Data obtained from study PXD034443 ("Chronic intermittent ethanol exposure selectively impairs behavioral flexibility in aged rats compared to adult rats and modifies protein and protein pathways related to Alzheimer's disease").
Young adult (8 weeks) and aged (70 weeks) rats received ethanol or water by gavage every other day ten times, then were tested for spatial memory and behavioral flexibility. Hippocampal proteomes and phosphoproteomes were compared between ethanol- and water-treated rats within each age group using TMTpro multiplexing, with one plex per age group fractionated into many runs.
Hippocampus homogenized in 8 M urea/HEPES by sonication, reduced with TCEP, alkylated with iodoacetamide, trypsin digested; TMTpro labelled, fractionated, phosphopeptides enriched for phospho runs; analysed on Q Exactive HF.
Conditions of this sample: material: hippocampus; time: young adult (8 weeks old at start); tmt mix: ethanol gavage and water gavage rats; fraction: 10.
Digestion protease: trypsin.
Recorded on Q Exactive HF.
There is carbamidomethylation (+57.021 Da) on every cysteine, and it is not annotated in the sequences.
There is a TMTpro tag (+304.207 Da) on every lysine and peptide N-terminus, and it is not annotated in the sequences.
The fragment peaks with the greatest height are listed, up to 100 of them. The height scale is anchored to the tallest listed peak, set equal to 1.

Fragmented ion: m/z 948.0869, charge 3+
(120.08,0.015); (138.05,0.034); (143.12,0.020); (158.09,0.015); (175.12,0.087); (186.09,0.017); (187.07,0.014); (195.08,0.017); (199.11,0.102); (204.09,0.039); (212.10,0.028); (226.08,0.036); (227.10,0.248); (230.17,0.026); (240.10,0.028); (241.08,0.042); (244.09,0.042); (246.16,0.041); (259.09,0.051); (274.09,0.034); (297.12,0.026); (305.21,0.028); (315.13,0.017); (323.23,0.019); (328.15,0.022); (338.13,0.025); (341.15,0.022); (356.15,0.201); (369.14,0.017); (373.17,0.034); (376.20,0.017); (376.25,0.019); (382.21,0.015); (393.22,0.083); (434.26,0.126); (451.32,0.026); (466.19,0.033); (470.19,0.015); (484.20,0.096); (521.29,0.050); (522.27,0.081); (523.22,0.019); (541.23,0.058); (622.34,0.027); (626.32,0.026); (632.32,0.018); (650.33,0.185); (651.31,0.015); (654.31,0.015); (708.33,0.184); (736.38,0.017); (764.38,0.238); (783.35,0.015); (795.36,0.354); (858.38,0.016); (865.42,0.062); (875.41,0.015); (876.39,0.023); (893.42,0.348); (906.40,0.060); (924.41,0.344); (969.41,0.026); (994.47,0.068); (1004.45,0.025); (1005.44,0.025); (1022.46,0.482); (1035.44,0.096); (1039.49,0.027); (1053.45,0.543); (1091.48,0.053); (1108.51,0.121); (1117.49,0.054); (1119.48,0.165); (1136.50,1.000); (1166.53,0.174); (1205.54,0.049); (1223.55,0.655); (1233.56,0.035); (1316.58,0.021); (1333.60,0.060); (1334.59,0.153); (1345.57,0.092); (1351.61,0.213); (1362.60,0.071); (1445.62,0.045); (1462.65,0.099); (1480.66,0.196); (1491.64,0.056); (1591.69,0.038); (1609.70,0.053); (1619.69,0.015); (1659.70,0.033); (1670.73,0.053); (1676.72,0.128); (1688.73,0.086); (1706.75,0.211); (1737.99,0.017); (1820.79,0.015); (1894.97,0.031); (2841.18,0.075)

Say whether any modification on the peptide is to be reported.
Negative.

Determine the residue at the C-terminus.
R = arginine.

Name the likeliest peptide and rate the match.
ESENEENPEEQGLEESGEEFAR
Certainty: confident
Other contenders: n/a

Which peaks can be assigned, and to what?
1136.50 is b7+; 1223.55 is y11+; 1053.45 is y9+; 1022.46 is b6+; 795.36 is y7+; 893.42 is b5+; 924.41 is y8+; 227.10 is PE internal; 764.38 is b4+; 1351.61 is y12+; 1706.75 is y15+; 356.15 is PEE internal; 1480.66 is y13+; 650.33 is b3+; 708.33 is y6+; 1166.53 is y10+; 1119.48 is b7-NH3+; 1334.59 is y12-NH3+; 1676.72 is b12+; 434.26 is b1+; 1108.51 is a7+; 199.11 is PE-CO internal; 1462.65 is y13-H2O+; 484.20 is PEEQ internal; 1035.44 is y9-H2O+; 1345.57 is b9-NH3+; 175.12 is y1+; 1688.73 is y15-H2O+; 393.22 is y3+; 522.27 is y4+; 1362.60 is b9+; 994.47 is a6+; 865.42 is a5+; 1333.60 is y12-H2O+; 906.40 is y8-H2O+; 541.23 is PEEQG internal; 1491.64 is b10+; 1609.70 is y14+; 259.09 is EE internal; 521.29 is b2+; 1205.54 is y11-H2O+; 241.08 is EE-H2O internal; 244.09 is EN internal; 246.16 is y2+; 1591.69 is y14-H2O+; 226.08 is EN-H2O internal; 1233.56 is b8+; 1659.70 is b12-NH3+; 305.21 is whole tag; 212.10 is NP internal; 622.34 is a3+; 297.12 is EQG-H2O internal; 1005.44 is b6-NH3+; 1004.45 is b6-H2O+; 338.13 is PEE-H2O internal; 876.39 is b5-NH3+; 341.15 is ENP internal; 632.32 is b3-H2O+; 186.09 is QG internal; 315.13 is EQG internal; 736.38 is a4+; 376.20 is y3-NH3+; 1619.69 is b11+; 120.08 is imm. F; 158.09 is y1-NH3+; 654.31 is PEEQGL internal; 651.31 is y5+; 470.19 is EENP internal; 875.41 is b5-H2O+; 1820.79 is y16+; 187.07 is GE internal